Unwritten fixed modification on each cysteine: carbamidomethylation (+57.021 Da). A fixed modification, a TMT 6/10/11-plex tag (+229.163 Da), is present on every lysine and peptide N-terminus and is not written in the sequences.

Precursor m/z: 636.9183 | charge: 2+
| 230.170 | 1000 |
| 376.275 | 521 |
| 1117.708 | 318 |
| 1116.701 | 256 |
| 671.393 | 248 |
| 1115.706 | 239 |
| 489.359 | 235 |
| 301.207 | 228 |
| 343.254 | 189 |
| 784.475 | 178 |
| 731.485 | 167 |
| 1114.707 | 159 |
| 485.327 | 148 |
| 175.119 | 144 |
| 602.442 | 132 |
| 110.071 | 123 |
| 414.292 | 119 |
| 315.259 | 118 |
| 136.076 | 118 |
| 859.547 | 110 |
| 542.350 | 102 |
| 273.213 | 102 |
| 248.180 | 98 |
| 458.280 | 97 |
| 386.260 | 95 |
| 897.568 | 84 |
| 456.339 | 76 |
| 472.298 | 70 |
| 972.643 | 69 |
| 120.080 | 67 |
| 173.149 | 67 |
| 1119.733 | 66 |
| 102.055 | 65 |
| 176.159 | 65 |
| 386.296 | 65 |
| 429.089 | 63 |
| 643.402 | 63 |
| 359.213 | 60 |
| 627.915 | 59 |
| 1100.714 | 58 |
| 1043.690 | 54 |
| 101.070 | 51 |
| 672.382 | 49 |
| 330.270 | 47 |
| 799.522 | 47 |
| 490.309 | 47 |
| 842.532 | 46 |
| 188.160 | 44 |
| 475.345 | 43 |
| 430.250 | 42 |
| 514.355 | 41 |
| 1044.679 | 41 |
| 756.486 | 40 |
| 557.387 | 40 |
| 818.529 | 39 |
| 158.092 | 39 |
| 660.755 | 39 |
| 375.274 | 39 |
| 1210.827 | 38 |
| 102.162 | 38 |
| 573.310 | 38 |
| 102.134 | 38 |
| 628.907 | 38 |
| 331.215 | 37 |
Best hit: ALQELLK
Conf.: very high, 98%
PTMs: only the fixed ones
Chemical formula: C53[13C]8H107N11[15N]2O15
Calculated mass: 1271.8219 Da
Error: +0.1 ppm
Matched intensity: 50%
Backbone bonds with an ion: 6 of 6
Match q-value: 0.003
Protein: RNA exonuclease 4 (Rexo4, F7ESM1)
Protein positions: 83-89
Measured neutral mass: 1271.822 Da
Assignments: 101.070 is immonium Q, 102.055 is immonium E, 230.170 is whole tag, 273.213 is a1, 301.207 is b1, 376.275 is y1, 386.296 is a2, 414.292 is b2, 489.359 is y2, 514.355 is a3, 542.350 is b3, 602.442 is y3, 627.915 is precursor-H2O++, 643.402 is a4, 671.393 is b4, 731.485 is y4, 756.486 is a5, 784.475 is b5, 859.547 is y5, 897.568 is b6

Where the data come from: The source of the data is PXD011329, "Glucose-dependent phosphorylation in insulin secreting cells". Source organism: Rattus norvegicus. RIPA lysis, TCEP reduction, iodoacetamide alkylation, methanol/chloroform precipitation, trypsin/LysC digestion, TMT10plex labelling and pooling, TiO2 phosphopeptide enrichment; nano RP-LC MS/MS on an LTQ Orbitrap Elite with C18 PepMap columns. Experimental condition: strain: INS-1E; material: cell lysate; medium: Krebs-Ringer bicarbonate HEPES buffer; multiplexed conditions: high glucose 16.7 mM and low glucose 2.5 mM at 5, 30 and 60 min. The sample was digested using trypsin. These spectra were measured on LTQ Orbitrap Elite.